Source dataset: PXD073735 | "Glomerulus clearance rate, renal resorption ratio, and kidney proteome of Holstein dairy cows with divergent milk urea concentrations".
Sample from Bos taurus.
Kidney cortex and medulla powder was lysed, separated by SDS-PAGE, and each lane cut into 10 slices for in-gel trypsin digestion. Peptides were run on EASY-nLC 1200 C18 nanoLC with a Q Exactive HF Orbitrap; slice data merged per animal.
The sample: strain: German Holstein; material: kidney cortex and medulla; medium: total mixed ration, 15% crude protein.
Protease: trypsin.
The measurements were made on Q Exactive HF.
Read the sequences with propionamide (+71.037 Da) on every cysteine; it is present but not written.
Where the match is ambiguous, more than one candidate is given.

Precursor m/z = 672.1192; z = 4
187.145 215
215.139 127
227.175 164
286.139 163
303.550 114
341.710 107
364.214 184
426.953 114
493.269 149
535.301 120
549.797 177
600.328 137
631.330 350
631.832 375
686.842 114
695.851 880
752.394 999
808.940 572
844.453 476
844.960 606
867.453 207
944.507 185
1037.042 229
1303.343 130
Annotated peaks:
- 187.145: int(IT-CO)
- 215.139: int(IT)
- 227.175: int(II)
- 286.139: b3
- 364.214: y6++
- 549.797: y9++
- 631.330: y10++
- 631.832: y10++ isotope
- 686.842: y11-H2O++
- 695.851: y11++
- 752.394: y12++
- 808.940: y13++
- 844.453: y14++
- 844.960: y14++ isotope
- 867.453: b9-H2O
- 944.507: y16++
- 1037.042: y18++
Best candidate: IDGITIGQSLAIIEYLEETRPTPR
Confidence: 0.90
Modified residues: none
Elemental formula: C119H197N31O39
Precursor mass error: +3.4 ppm
Explained intensity: 87%
Bonds covered: 10 of 23
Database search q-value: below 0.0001
From protein: Maleylacetoacetate isomerase (GSTZ1, A0AAA9TXU3)
Organism: Bos taurus
Residues the ladder does not order: I1-G3, I4-I6, G7-Q8, S9-L10, L16-E18, T19-R24